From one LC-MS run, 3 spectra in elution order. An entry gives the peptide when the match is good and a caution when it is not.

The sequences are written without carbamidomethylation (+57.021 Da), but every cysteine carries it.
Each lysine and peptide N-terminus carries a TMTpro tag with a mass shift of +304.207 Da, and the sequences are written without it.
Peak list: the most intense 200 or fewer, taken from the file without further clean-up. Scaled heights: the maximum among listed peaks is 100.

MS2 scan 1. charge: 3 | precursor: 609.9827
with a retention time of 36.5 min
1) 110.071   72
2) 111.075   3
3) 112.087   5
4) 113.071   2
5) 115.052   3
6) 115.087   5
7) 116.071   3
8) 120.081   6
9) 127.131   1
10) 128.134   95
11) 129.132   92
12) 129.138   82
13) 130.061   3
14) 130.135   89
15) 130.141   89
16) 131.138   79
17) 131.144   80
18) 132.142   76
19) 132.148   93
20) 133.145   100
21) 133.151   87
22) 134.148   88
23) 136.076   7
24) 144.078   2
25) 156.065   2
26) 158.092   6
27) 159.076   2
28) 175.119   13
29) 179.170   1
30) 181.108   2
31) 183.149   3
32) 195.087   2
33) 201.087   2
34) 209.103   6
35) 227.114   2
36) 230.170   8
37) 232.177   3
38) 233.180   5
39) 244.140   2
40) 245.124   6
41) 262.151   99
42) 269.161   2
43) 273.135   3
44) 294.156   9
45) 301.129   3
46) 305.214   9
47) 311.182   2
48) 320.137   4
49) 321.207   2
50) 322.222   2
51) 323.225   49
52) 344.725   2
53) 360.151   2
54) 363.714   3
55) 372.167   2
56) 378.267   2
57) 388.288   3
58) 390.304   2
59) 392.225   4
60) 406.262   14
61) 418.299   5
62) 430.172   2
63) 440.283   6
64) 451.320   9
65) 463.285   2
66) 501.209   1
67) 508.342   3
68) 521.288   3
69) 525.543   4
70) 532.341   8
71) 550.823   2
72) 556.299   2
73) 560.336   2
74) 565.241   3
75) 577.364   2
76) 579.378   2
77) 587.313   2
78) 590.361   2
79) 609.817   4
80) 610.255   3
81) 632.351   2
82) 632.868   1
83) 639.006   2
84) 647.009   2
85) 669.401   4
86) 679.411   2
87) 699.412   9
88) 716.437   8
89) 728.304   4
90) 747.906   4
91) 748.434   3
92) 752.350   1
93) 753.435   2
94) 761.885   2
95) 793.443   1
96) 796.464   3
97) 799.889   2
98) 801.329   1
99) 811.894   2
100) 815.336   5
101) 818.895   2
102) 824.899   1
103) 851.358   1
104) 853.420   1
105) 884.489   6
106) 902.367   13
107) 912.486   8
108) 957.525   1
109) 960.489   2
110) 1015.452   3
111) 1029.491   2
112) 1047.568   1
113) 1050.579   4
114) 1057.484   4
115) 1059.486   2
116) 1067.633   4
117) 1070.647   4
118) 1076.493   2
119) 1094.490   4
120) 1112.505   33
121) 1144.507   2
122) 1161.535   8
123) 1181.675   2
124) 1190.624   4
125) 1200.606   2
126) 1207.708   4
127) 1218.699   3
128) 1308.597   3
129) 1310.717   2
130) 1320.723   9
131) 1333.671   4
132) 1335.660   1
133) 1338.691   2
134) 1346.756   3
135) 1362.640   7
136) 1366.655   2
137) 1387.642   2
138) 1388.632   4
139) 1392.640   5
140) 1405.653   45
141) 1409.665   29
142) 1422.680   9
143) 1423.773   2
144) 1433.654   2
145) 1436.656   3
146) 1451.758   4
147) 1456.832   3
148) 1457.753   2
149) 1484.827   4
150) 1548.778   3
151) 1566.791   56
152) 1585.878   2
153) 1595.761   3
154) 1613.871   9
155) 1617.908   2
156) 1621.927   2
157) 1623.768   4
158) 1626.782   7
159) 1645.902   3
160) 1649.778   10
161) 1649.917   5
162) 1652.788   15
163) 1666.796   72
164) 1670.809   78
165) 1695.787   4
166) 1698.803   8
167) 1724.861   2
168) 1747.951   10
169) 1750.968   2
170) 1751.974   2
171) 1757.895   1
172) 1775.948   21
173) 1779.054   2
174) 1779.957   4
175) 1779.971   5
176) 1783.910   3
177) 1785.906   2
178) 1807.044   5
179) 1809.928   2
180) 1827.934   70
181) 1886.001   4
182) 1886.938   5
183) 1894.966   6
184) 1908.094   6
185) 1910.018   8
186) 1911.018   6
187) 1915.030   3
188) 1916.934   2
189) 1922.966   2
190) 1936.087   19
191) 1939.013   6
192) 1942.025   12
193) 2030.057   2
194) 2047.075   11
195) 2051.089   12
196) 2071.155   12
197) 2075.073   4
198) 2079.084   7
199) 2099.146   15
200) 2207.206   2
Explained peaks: 133.145 reporter ion; 262.151 y2; 128.134 reporter ion; 132.148 reporter ion; 129.132 reporter ion; 130.141 reporter ion; 130.135 reporter ion; 134.148 reporter ion; 133.151 reporter ion; 129.138 reporter ion; 131.144 reporter ion; 131.138 reporter ion; 132.142 reporter ion; 1827.934 precursor; 1566.791 b12; 1405.653 y13-NH3; 1112.505 y10; 406.262 b1; 902.367 y8; 175.119 y1; 305.214 intact tag; 1320.723 b10; 1422.680 y13; 699.412 b4-NH3; 532.341 a3; 716.437 b4; 136.076 imm Y; 158.092 y1-NH3; 245.124 y2-NH3; 112.087 imm R-NH3; 815.336 y7; 1451.758 b11; 1094.490 y10-H2O; 728.304 y6; 565.241 y5; 1015.452 y9; 796.464 b5-NH3; 1548.778 b12-H2O; 1308.597 y12-NH3; 818.895 b13-NH3++; 1423.773 a11; 311.182 internal PGR; 360.151 y3-NH3; 560.336 b3; 550.823 b8++; 378.267 a1; 632.351 b9++; 244.140 y2-H2O; 127.131 reporter ion
Shortlist:
1. TPGRPLSSYGMDSR - near certain
Chemical formula: C71[13C]7H127N21[15N]2O25S
Cleavages seen: 12 of 13
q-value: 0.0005
Protein's organism: Rattus norvegicus
Order not shown by the fragments: P2-G3

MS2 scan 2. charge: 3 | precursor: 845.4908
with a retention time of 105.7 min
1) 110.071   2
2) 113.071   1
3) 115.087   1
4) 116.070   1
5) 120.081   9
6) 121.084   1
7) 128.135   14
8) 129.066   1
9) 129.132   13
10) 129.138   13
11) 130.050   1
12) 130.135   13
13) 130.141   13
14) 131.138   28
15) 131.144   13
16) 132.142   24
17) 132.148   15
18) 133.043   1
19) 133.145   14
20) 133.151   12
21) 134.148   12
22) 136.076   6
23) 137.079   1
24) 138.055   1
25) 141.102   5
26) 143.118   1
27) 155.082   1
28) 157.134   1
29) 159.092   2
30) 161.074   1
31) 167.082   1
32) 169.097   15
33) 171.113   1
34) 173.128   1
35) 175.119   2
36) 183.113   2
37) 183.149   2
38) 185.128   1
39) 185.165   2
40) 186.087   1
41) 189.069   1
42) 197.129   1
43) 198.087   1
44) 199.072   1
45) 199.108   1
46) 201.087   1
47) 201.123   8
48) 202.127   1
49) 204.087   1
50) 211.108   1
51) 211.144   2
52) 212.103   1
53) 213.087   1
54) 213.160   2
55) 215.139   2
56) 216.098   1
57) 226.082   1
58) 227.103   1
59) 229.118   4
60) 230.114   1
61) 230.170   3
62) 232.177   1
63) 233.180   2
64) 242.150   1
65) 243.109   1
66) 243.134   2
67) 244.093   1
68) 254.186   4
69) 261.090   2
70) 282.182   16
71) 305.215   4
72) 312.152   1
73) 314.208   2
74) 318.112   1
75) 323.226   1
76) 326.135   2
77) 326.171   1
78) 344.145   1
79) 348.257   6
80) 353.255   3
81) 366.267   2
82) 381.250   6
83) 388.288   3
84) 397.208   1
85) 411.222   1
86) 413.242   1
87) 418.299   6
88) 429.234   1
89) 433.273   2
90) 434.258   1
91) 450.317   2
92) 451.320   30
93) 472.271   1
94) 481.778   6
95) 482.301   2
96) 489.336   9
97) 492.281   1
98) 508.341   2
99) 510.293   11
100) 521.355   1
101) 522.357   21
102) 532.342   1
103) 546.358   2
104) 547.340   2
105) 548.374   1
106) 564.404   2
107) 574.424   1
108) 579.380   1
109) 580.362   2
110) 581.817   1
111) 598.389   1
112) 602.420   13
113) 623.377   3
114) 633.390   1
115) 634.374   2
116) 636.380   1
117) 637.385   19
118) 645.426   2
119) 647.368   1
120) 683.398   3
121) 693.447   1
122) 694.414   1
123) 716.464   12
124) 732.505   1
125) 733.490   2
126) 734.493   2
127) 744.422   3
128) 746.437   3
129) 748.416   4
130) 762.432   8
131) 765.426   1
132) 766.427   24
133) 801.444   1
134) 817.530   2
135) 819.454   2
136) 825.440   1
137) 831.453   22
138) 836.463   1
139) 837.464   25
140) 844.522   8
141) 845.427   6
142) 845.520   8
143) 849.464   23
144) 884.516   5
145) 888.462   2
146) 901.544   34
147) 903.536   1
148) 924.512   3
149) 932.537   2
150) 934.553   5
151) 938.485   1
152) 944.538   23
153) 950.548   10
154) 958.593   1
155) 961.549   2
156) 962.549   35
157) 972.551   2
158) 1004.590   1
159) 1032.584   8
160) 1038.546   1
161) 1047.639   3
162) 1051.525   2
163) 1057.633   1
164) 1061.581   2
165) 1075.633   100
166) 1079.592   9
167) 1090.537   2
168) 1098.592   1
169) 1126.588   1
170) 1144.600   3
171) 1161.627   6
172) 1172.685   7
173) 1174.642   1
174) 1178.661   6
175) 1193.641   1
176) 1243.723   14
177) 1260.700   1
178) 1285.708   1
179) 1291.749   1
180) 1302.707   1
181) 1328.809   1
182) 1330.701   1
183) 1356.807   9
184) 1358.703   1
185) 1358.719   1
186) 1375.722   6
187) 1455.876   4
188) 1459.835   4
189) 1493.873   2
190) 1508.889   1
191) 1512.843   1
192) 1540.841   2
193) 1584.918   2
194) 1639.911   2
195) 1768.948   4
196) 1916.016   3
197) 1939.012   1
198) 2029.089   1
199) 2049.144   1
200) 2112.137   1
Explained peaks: 1075.633 b7; 962.549 b6; 451.320 y1; 131.138 reporter ion; 837.464 y5; 132.142 reporter ion; 766.427 y4; 944.538 b6-H2O; 849.464 b5; 831.453 b5-H2O; 522.357 y2; 637.385 y3; 282.182 internal LPA; 132.148 reporter ion; 169.097 internal PA; 128.135 reporter ion; 1243.723 b9; 133.145 reporter ion; 131.144 reporter ion; 129.132 reporter ion; 130.141 reporter ion; 129.138 reporter ion; 130.135 reporter ion; 134.148 reporter ion; 133.151 reporter ion; 510.293 internal PAIVE; 950.548 y6; 1356.807 b10; 1079.592 y7; 201.123 internal LS; 762.432 b4; 1172.685 b8; 1161.627 y8-NH3; 381.250 internal PAIV; 1178.661 y8; 141.102 internal PA-CO; 934.553 a6; 305.215 intact tag; 1459.835 y11; 1455.876 b11; 229.118 internal VE; 748.416 y4-H2O; 623.377 internal PAIVEL; 744.422 b4-H2O; 1047.639 a7; 314.208 internal SLL; 213.160 internal IV; 1061.581 y7-H2O; 185.165 internal IV-CO; 243.134 internal EL; 819.454 y5-H2O; 211.144 internal LP; 932.537 y6-H2O; 183.149 internal LP-CO; 1584.918 b12; 183.113 internal LS-H2O; 215.139 internal EL-CO; 634.374 b3; 547.340 b2; 434.258 b1; 1328.809 a10; 185.128 internal AI; 201.087 internal AE; 157.134 internal AI-CO; 413.242 internal AIVE; 202.127 internal LS 13C; 1291.749 y9; 173.128 internal LS-CO; 211.108 internal VE-H2O; 216.098 internal SQ; 198.087 internal SQ-H2O
Shortlist:
1. Q(+0.98)LSQSLLPAIVELAEDAK - likely
2. QLSQ(+0.98)SLLPAIVELAEDAK - long shot
Localization is not certain.

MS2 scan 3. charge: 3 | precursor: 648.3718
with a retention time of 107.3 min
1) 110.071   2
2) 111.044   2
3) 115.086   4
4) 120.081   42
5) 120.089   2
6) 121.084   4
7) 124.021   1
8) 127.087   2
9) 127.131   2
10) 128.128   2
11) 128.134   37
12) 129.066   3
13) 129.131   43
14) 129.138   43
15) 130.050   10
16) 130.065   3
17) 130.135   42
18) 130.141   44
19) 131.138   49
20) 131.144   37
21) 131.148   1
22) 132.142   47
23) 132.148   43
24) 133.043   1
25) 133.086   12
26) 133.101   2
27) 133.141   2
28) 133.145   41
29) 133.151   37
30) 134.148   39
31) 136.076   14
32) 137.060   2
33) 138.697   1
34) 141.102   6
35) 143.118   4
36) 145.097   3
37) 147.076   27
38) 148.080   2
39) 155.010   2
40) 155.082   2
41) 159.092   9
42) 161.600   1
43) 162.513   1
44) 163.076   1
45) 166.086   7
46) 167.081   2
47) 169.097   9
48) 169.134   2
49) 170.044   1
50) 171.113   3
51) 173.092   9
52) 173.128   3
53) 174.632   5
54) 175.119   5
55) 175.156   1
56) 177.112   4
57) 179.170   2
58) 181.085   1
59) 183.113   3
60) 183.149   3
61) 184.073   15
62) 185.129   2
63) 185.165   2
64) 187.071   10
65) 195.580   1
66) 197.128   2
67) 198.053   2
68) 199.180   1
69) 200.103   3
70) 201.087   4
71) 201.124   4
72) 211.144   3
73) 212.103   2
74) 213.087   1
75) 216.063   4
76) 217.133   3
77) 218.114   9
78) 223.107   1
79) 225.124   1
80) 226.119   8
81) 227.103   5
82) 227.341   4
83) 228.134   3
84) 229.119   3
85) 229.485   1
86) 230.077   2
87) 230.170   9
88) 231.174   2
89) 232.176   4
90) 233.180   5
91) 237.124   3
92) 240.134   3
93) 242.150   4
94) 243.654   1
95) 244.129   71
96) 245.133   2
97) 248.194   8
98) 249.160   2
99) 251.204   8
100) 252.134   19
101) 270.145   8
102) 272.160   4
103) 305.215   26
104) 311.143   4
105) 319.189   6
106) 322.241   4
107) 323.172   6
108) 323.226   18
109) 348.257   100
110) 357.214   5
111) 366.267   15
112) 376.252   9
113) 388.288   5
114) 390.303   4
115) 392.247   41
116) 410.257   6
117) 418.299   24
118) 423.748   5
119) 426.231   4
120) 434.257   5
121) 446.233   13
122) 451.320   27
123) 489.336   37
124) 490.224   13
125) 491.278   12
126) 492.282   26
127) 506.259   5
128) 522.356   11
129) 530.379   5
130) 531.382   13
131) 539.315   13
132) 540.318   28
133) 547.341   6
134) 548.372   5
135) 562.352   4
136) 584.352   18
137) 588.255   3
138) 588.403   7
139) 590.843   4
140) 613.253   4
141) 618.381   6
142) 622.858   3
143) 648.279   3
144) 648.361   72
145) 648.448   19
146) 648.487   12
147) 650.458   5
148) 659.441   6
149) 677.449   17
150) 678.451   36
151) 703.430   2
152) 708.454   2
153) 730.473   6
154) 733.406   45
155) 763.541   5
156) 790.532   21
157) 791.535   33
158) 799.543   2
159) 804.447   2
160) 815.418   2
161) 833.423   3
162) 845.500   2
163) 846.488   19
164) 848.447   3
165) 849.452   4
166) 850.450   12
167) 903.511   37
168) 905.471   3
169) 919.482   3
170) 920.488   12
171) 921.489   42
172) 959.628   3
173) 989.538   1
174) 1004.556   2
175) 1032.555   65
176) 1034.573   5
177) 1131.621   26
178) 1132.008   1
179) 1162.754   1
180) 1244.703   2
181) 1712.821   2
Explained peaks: 244.129 y2; 1032.555 b7; 131.138 reporter ion; 132.142 reporter ion; 733.406 b4; 130.141 reporter ion; 129.138 reporter ion; 129.131 reporter ion; 132.148 reporter ion; 130.135 reporter ion; 133.145 reporter ion; 134.148 reporter ion; 133.151 reporter ion; 128.134 reporter ion; 131.144 reporter ion; 903.511 b6; 147.076 y1; 1131.621 b8; 305.215 intact tag; 846.488 b5; 226.119 y2-H2O; 618.381 b3; 547.341 b2; 434.257 b1; 227.103 y2-NH3; 357.214 y3; 272.160 internal TAV; 129.066 y1-H2O; 133.141 reporter ion; 148.080 y1 13C; 1004.556 a7; 128.128 reporter ion; 1244.703 b9; 127.131 reporter ion; 245.133 y2 13C; 131.148 reporter ion
Shortlist:
1. EIADLGEVLATAVIPQ - near certain
Chemical formula: C81[13C]7H148N18[15N]2O28
Cleavages seen: 12 of 15
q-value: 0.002
Protein's organism: Rattus norvegicus
Order not shown by the fragments: A10-V13

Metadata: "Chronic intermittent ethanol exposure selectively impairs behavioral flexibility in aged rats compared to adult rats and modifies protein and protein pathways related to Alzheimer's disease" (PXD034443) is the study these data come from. The sample is from Rattus norvegicus. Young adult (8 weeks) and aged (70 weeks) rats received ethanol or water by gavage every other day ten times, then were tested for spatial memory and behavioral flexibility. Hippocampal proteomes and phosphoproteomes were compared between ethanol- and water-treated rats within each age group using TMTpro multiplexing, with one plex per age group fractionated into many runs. Sample details: material: hippocampus; time: aged (70 weeks old at start); tmt mix: ethanol gavage and water gavage rats; fraction: 3. Digestion protease: trypsin. The spectra were recorded on Q Exactive HF.